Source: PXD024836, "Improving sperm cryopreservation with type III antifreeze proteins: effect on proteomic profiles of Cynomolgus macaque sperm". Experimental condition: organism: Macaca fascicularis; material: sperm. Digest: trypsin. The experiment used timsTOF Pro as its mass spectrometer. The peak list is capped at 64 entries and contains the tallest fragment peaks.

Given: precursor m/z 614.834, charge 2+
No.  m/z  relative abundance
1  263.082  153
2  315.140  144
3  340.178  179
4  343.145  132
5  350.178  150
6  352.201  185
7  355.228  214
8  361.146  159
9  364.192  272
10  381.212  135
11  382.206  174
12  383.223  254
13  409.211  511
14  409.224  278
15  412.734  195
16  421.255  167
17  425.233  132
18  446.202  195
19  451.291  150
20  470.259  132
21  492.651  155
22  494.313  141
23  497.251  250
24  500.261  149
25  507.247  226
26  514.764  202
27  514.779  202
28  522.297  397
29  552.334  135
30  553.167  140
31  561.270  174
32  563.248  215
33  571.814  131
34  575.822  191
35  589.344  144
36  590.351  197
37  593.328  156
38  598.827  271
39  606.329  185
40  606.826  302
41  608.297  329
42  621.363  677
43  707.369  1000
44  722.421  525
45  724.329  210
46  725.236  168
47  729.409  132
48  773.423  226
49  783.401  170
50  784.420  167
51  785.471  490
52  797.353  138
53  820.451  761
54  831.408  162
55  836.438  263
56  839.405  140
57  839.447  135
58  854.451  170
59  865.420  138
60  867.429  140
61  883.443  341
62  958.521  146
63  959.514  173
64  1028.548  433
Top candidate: SLAHLVTC[Carbamidomethyl]LSK (0.98)
Calculated mass: 1227.6645 Da; Backbone bonds with an ion: 5 of 10; Residues whose order the peaks leave open: S1-L2, A3-H4, C8-K11
Peak annotations:
- y4, 507.247
- y5 +T, 608.297
- y6 +V, 707.369
- y7 +L, 820.451
- y9 +AH, 1028.548
- y9++, 514.779
- b4, 409.224
- b5 +L, 522.297
- b6 +V, 621.363
- b7 +T, 722.421
- y8-H2O++, 470.259
- precursor-NH3++, 606.329
- int(AHLV), 421.255